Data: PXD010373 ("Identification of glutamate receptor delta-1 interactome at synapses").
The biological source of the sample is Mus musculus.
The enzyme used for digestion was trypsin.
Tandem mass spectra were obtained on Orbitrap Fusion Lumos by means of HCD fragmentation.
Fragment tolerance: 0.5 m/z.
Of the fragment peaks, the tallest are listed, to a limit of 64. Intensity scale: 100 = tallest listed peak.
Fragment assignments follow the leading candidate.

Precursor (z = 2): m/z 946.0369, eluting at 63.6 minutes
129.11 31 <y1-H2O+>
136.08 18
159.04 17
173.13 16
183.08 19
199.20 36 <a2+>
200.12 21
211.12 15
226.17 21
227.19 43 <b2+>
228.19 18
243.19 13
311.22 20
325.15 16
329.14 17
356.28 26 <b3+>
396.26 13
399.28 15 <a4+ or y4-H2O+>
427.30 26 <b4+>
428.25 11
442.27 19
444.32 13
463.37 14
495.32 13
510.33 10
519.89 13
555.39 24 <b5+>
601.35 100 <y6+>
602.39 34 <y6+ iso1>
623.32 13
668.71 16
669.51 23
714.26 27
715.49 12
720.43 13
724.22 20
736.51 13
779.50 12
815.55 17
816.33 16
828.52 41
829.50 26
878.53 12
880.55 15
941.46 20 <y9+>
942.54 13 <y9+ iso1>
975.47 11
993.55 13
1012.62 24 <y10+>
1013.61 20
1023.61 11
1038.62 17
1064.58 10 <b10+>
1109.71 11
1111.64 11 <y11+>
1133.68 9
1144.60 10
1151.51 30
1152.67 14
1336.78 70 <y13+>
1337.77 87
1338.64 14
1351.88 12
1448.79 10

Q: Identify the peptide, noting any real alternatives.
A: LLEAQPQVANLLPSAAQK
Match probability: 99%
Other candidates: -